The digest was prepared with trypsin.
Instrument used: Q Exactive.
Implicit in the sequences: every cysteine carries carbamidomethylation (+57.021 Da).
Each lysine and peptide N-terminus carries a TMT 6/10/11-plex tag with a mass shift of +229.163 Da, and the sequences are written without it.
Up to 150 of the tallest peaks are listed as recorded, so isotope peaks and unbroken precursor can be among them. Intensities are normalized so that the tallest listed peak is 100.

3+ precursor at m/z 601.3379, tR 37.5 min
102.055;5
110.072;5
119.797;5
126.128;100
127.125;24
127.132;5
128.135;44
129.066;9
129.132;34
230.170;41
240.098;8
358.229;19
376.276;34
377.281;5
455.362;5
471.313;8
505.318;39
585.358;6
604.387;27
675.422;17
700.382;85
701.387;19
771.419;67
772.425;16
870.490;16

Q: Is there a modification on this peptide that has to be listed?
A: None.

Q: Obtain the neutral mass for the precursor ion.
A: The neutral mass is 1800.992 Da, from (m/z − 1.00728) × 3.

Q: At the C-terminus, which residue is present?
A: Lysine (K)

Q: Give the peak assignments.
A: 376.276 -> y1 +K; 505.318 -> y2 +E; 604.387 -> y3 +V; 675.422 -> y4 +A; 358.229 -> b1 +Q; 471.313 -> b2 +I; 585.358 -> b3 +N; 700.382 -> b4 +D; 771.419 -> b5 +A; 870.490 -> b6 +V; 102.055 -> imm. E; 230.170 -> cleaved tag; 126.128 -> tag reporter; 127.125 -> tag reporter; 127.132 -> tag reporter; 128.135 -> tag reporter; 129.132 -> tag reporter; 377.281 -> y1+i; 701.387 -> b4+i; 772.425 -> b5+i

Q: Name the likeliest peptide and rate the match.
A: QINDAVEQAVEK [firm, 99%]

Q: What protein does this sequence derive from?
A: Hydroxysteroid dehydrogenase-like protein 2 (hsdl2, Q6P5L8), residues 80 to 91.

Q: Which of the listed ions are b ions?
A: b1, b2, b3, b4, b5 and b6.